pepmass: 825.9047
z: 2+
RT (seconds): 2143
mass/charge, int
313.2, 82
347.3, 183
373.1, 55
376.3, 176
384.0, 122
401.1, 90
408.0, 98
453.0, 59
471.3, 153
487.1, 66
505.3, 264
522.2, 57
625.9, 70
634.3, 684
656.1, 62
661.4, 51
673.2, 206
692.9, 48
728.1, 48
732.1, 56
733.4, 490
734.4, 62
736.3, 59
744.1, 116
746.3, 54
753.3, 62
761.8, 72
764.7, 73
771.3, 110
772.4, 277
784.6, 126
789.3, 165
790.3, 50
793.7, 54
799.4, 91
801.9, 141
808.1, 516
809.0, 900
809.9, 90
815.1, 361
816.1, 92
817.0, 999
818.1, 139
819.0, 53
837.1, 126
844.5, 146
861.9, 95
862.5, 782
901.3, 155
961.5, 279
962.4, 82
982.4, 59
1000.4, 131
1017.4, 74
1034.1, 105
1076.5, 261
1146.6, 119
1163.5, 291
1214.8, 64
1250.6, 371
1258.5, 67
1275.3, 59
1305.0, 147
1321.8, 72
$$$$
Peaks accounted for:
376.3 → y1
505.3 → y2
634.3 → y3
733.4 → y4
862.5 → y5
961.5 → y6
1076.5 → y7
1163.5 → y8
1250.6 → y9
625.9 → y9^2+
1321.8 → y10
661.4 → y10^2+
761.8 → y12^2+
401.1 → b4
789.3 → b8
1017.4 → b10
844.5 → y5-18
313.2 → b3-17
384.0 → b4-17
471.3 → b5-17
673.2 → b7-17
771.3 → b8-18
901.3 → b9-17
1000.4 → b10-17
1258.5 → b12-17
373.1 → a4
1146.6 → b11 or y8-17
817.0 → precursor-18^2+
734.4 → y4 isotope
790.3 → b8 isotope
962.4 → y6 isotope
Candidate peptides:
1. QSNASSDVEVEEK[+229.1629] (99%)
Elemental formula: C64[13C]4H112N17[15N]O29
Precursor mass error: +0.1 ppm
Matched intensity: 60%
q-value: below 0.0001
Taxon: Homo sapiens
Neutral mass: 1649.795 Da

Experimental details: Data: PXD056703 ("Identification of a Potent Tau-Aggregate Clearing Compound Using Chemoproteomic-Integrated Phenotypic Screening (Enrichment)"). Sample: Homo sapiens. Experimental condition: strain: SH-SY5Y; material: cell lysate; extract: streptavidin enrichment of probe-labelled proteins. Protease for the digest: trypsin. Setup: Orbitrap Fusion Lumos, CID. Fragment m/z values are accurate only to about 0.5.